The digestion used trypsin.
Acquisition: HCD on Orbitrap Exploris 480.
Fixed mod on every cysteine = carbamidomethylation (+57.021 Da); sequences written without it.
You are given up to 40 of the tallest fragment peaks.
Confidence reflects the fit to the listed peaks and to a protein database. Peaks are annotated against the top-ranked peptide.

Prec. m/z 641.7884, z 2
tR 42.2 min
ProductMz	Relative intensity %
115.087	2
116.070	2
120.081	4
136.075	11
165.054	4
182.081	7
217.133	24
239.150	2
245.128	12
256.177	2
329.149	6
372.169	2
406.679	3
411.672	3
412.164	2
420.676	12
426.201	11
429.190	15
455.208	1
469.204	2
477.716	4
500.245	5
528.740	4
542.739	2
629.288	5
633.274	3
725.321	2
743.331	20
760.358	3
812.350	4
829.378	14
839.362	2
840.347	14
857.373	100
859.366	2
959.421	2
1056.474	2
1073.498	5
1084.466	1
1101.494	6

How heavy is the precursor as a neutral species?
Computed: 1281.562 Da. Method: (m/z − 1.00728) × 2.

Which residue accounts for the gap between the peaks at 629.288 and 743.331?
With a residue mass of 114.043, asparagine (N) matches the gap of 114.043.

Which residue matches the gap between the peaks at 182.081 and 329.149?
The peaks are 147.068 apart, matching phenylalanine (F) with residue mass 147.068.

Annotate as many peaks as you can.
857.373 -> b7; 217.133 -> internal PF-CO; 743.331 -> b6; 429.190 -> b7^2; 840.347 -> b7-NH3; 829.378 -> a7; 245.128 -> internal PF; 420.676 -> b7-NH3^2; 136.075 -> Imm-Y; 426.201 -> y3; 182.081 -> y1; 329.149 -> y2; 1101.494 -> b9; 1073.498 -> a9; 629.288 -> b5; 500.245 -> b4; 120.081 -> Imm-F; 477.716 -> b8^2; 633.274 -> p-NH3^2; 239.150 -> b2-NH3; 542.739 -> b9-NH3^2; 839.362 -> b7-H2O; 469.204 -> b8-NH3^2; 372.169 -> b6^2; 256.177 -> b2; 725.321 -> b6-H2O; 1084.466 -> b9-NH3

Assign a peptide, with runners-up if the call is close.
VREDENNPFY
Confidence in the match: confident

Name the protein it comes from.
Beta-conglycinin beta subunit 1 (CG-4, P25974, Glycine max), residues 26 to 35 (other genes whose proteins hold it: 5).

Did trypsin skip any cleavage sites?
Yes, 1; the enzyme did not cut after R2.

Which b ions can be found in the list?
b2, b4, b5, b6, b7, b8 and b9.

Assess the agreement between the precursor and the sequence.
Since the calculated m/z is 641.7886, the error works out to -0.3 ppm.